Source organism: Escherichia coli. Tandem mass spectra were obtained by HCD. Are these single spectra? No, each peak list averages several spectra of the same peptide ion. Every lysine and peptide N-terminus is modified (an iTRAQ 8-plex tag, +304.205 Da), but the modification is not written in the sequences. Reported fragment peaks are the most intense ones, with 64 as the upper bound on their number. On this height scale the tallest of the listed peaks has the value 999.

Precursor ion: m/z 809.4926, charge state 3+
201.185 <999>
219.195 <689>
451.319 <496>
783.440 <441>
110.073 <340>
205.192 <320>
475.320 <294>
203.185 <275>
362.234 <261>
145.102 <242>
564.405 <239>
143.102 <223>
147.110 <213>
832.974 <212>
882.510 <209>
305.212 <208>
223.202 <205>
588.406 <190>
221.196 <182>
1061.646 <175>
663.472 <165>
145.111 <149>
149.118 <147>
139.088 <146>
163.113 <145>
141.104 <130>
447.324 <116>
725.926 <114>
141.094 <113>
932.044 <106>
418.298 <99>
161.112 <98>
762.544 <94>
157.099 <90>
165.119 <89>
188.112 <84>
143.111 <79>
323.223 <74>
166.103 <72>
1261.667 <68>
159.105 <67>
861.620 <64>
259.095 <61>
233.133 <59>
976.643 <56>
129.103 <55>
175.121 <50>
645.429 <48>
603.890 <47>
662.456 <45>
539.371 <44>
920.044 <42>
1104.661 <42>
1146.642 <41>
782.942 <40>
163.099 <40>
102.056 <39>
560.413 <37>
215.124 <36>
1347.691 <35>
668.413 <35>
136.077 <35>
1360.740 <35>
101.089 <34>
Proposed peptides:
#1 GLIGKEEDDVVVIK (99%)
Molecular formula: C88[13C]21H188N25[15N]3O32
Cleavages seen: 13 of 13
Source protein: Transcription elongation factor GreA (greA, P0A6W5)
Species: Escherichia coli
Order taken from the database: none
Matched peaks: y1 = 451.319, y2 = 564.405, y3 = 663.472, y4 = 762.544, y5 = 861.620, y6 = 976.643, y11(2+) = 920.044, b1 = 362.234, b2 = 475.320, b3 = 588.406, b4 = 645.429, b5(2+) = 539.371, b6(2+) = 603.890, b7(2+) = 668.413, b8(2+) = 725.926, b9(2+) = 783.440, b10(2+) = 832.974, b11(2+) = 882.510, b12(2+) = 932.044, a2 = 447.324, a3 = 560.413, imm E = 102.056, intact tag = 305.212